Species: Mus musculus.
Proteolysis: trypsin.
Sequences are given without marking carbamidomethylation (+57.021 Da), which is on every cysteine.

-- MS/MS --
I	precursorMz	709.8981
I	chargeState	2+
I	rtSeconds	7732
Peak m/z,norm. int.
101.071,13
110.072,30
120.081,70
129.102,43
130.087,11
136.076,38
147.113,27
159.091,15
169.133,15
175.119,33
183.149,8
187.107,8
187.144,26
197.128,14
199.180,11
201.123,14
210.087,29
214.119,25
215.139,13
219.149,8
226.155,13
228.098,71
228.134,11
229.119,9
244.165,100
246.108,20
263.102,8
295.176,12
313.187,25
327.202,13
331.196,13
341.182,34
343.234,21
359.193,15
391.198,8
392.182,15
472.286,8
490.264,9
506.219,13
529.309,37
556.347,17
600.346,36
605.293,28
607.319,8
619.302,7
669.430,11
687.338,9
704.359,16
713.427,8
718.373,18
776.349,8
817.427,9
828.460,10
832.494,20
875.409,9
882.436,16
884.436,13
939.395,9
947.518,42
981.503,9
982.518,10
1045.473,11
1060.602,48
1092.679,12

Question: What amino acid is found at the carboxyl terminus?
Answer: Residue: lysine (K).

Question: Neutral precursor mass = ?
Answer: 1417.782 Da, i.e. (m/z − 1.00728) × 2.

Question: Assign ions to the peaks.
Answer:
| m/z | ion |
|---|---|
| 147.113 | y1 |
| 244.165 | y2 |
| 343.234 | y3 |
| 556.347 | y5 |
| 669.430 | y6 |
| 832.494 | y7 |
| 947.518 | y8 |
| 1060.602 | y9 |
| 246.108 | b3 |
| 359.193 | b4 |
| 129.102 | y1-H2O |
| 130.087 | y1-NH3 |
| 226.155 | y2-H2O |
| 228.098 | b3-H2O |
| 341.182 | b4-H2O |
| 331.196 | a4 |
| 313.187 | int. NVV |
| 327.202 | int. INV |
| 391.198 | int. YIN |
| 392.182 | int. LDY |
| 490.264 | int. YINV |
| 136.076 | Imm-Y |

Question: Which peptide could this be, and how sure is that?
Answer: {"GSTILDYINVVPK": "99%"}

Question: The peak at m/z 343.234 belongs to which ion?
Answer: The ion at m/z 343.234 is y3, corresponding to the last 3 residues (VPK), charge 1+.

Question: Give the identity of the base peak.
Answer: m/z 244.165 is y2: the last 2 residues (PK), charge 1+.

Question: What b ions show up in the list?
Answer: b3 and b4.